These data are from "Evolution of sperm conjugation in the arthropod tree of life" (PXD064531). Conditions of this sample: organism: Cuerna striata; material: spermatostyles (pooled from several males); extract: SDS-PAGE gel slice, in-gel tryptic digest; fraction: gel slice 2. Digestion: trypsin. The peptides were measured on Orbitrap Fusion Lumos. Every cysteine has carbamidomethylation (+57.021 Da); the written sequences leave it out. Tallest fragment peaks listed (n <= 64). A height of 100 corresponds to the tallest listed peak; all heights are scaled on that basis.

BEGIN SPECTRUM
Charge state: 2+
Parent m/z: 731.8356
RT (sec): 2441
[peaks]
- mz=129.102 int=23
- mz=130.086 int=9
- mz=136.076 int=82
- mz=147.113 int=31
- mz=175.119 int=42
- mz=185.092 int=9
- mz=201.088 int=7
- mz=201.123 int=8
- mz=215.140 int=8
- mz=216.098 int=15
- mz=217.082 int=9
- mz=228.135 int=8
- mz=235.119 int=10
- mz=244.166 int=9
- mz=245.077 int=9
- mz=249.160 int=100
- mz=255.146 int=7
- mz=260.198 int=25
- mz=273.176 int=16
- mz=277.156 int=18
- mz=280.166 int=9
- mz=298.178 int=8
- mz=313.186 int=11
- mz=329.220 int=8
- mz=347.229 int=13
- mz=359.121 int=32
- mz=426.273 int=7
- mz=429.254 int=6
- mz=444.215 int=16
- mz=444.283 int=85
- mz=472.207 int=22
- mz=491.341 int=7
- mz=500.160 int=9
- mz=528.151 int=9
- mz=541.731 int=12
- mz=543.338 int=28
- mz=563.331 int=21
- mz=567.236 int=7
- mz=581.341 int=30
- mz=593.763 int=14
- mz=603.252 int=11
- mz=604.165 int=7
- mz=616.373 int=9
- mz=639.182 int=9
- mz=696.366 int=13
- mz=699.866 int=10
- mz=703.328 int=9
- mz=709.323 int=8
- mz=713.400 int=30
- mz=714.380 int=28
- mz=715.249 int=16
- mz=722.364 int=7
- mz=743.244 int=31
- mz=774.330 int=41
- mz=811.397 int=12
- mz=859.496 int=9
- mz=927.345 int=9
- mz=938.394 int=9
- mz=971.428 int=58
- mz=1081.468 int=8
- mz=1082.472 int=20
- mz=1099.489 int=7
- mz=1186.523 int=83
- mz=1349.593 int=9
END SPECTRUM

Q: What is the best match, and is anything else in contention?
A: LYSQCN[+0.9840]DHPSLK [firm]

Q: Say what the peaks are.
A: 129.102: y1-H2O, 130.086: y1-NH3, 136.076: Y immonium, 147.113: y1, 185.092: internal PS, 201.123: internal SL, 216.098: internal SQ, 235.119: internal HP, 249.160: a2, 260.198: y2, 277.156: b2, 280.166: internal PSL-H2O, 298.178: internal PSL, 329.220: y3-H2O, 347.229: y3, 426.273: y4-H2O, 444.283: y4, 528.151: internal CN[+0.9840]DH, 541.731: y9-NH3(2+), 563.331: y5-H2O, 581.341: y5, 593.763: y10(2+), 696.366: y6, 811.397: y7, 971.428: y8, 1081.468: y9-H2O, 1099.489: y9, 1186.523: y10, 1349.593: y11

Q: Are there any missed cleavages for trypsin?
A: Count: 0.